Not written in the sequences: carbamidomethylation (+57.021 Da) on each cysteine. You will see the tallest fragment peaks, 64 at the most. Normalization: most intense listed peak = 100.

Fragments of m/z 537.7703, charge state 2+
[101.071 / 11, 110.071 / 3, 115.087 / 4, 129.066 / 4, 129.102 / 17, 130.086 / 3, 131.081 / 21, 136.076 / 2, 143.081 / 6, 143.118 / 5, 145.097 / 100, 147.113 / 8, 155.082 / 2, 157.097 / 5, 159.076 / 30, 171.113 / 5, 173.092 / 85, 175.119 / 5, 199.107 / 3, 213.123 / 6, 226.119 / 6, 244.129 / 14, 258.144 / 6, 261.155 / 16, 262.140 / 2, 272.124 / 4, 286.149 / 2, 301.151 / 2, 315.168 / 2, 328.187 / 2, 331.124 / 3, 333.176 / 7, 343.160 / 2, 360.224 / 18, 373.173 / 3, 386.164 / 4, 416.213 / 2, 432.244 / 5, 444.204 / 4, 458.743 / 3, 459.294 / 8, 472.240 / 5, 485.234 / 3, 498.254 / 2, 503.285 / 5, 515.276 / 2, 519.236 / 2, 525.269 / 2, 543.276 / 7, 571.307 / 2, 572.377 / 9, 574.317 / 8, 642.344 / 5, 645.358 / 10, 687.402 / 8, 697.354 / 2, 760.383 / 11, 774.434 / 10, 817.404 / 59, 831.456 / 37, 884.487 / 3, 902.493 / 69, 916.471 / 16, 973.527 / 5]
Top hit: SAVGDAAAVADK
How sure: probable
PTMs: none; Molecular formula: C44H75N13O18; Mass error: -8.6 ppm; Intensity explained: 32%; Bond coverage: 10 of 11; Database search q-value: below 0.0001; Measured neutral mass: 1073.526 Da
Assignments: {"y1 +K": 147.113, "y2 +D": 262.140, "y3 +A": 333.176, "y4 +V": 432.244, "y5 +A": 503.285, "y6 +A": 574.317, "y7 +A": 645.358, "y8 +D": 760.383, "y9 +G": 817.404, "y10 +V": 916.471, "y10(2+)": 458.743, "b2 +SA": 159.076, "b3 +V": 258.144, "b4 +G": 315.168, "y1-18": 129.102, "y1-17": 130.086, "y2-18": 244.129, "a2": 131.081, "internal VGD": 272.124, "internal AVGD": 343.160}
Likely co-fragmented peptide: TAAGSDLVVNK (2+), giving b2 173.092, y2 261.155, b4 301.151, y3 360.224, y4 459.294, y5 572.377, y6 687.402, y7 774.434, y8 831.456, y9 902.493, y10 973.527

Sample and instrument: The protease used was trypsin. MS2 spectra: HCD, acquired on Orbitrap Exploris 480.